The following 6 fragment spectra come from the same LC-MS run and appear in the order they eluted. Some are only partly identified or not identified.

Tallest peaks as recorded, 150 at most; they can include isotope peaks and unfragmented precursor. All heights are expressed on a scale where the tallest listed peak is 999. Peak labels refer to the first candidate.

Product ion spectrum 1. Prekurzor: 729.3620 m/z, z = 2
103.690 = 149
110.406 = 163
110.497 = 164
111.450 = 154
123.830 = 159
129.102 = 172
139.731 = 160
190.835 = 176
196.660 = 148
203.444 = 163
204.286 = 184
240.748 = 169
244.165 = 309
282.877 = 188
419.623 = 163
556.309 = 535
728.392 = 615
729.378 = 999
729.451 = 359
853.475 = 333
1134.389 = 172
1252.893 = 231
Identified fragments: -
Rank 1: no peptide assigned

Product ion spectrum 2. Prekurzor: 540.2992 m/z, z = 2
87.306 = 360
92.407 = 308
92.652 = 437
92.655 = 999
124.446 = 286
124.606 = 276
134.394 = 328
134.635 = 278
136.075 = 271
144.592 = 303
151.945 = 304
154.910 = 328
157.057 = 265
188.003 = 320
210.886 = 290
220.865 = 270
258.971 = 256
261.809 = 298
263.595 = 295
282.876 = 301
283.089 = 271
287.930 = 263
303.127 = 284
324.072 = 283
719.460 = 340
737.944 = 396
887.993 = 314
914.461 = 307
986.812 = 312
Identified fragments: 719.460 (y6)
Rank 1: SLC[Carbamidomethyl]KM[Oxidation]LLAK
Probability correct: 25%

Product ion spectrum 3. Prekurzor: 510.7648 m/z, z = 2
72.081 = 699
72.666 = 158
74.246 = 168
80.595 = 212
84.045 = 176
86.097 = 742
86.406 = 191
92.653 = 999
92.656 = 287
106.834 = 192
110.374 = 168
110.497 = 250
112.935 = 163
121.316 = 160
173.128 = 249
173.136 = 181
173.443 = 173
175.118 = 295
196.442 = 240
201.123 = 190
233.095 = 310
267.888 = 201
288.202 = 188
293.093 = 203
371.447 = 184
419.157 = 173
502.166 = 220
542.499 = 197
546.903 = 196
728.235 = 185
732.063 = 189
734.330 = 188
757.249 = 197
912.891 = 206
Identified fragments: -
Rank 1: no confident match

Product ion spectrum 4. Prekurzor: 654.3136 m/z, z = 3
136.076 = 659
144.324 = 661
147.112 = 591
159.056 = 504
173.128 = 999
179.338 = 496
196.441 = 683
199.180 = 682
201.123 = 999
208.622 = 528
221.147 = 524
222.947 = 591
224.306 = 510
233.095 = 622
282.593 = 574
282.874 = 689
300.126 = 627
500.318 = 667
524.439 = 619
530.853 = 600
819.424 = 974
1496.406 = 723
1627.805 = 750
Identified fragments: -
Rank 1: no confident match

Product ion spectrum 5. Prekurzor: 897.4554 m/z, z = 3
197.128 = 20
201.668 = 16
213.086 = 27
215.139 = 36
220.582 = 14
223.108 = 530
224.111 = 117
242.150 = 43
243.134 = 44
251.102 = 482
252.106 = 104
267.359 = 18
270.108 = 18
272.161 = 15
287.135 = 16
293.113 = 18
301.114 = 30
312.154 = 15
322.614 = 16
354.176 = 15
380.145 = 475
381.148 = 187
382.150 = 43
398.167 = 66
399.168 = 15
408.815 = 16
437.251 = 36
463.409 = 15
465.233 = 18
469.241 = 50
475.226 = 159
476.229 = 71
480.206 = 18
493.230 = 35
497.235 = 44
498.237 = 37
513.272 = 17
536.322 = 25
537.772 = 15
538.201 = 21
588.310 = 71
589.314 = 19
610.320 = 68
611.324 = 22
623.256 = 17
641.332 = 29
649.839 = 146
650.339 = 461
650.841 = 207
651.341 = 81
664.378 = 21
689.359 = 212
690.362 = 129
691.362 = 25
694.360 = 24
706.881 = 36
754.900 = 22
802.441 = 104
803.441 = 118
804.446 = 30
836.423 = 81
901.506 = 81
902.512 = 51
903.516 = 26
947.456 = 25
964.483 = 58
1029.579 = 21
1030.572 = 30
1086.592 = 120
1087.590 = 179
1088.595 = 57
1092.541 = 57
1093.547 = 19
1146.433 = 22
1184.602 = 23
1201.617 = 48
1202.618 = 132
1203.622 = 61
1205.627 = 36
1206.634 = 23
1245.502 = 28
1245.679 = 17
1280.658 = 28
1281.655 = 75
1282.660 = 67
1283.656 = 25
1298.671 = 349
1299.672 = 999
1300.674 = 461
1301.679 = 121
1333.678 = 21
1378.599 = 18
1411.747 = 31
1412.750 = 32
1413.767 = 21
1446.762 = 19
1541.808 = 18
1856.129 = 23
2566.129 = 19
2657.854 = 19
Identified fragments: 475.226 (y4), 901.506 (y8), 1029.579 (y9), 1087.590 (y19²⁺), 251.102 (b2), 1201.617 (b21²⁺), 223.108 (a2), 287.135 (int. NTA), 301.114 (int. EGN), 224.111 (a2 iso1), 252.106 (b2 iso1), 476.229 (y4 iso1), 902.512 (y8 iso1), 903.516 (y8 iso2)
Rank 1: YSHEITLDPNTAYRQLLLSEGNR
Probability correct: 30%

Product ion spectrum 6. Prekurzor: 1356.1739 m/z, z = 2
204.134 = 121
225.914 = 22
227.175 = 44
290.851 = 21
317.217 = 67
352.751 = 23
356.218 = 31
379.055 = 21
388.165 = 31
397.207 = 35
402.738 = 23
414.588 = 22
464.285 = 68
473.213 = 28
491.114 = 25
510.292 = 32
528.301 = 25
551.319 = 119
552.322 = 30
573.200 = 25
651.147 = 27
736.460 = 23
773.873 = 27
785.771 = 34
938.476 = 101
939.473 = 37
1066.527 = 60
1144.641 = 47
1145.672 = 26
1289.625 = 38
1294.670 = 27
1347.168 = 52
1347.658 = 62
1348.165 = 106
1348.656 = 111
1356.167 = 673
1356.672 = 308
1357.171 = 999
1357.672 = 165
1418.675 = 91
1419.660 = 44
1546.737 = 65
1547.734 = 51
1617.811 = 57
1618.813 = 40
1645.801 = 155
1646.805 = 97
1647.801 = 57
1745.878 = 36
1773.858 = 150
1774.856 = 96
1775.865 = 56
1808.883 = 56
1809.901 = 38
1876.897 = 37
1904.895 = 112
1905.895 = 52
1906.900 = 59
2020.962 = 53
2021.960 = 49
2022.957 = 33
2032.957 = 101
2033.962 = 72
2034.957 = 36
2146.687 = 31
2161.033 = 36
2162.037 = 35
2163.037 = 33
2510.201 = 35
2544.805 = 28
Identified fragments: -
Rank 1: unidentified

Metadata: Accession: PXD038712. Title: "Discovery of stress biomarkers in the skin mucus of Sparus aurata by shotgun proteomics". This sample is of Sparus aurata origin. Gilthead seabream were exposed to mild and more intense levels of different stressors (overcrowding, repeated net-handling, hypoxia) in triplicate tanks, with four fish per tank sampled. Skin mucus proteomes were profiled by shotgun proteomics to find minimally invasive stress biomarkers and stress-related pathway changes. Sample conditions: material: skin mucus; treatment: hypoxia. Enzyme used for proteolysis: trypsin. Instrument = Q Exactive.